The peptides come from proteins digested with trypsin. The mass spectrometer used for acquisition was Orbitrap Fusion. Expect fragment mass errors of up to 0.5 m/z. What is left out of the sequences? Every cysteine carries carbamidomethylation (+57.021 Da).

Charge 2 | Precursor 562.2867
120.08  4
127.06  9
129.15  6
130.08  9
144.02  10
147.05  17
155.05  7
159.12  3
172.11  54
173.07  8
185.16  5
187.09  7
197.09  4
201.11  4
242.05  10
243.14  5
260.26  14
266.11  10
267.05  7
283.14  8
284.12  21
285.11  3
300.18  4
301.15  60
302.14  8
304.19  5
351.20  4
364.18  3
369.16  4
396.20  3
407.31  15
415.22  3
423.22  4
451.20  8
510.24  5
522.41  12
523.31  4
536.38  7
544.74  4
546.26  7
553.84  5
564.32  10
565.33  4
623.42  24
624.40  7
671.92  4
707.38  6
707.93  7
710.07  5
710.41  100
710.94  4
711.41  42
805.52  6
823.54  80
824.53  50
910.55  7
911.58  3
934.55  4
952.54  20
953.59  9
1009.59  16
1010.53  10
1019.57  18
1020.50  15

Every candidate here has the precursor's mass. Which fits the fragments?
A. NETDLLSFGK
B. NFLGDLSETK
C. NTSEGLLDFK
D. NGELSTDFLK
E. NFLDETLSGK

Choose D, NGELSTDFLK.

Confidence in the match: 99%
Labelled peaks: immonium F 120.08 | y1-18 129.15 | y1-17 130.08 | a2 144.02 | y1 147.05 | b2-17 155.05 | b2 172.11 | y2 260.26 | b3-18 283.14 | b3-17 284.12 | b3 301.15 | b4-18 396.20 | y3 407.31 | y4 522.41 | y4 M+1 523.31 | y5 623.42 | y5 M+1 624.40 | y6 710.41 | y7-18 805.52 | y7 823.54 | y7 M+1 824.53 | y8-18 934.55 | y8 952.54 | y8 M+1 953.59 | y9 1009.59 | y9 M+1 1010.53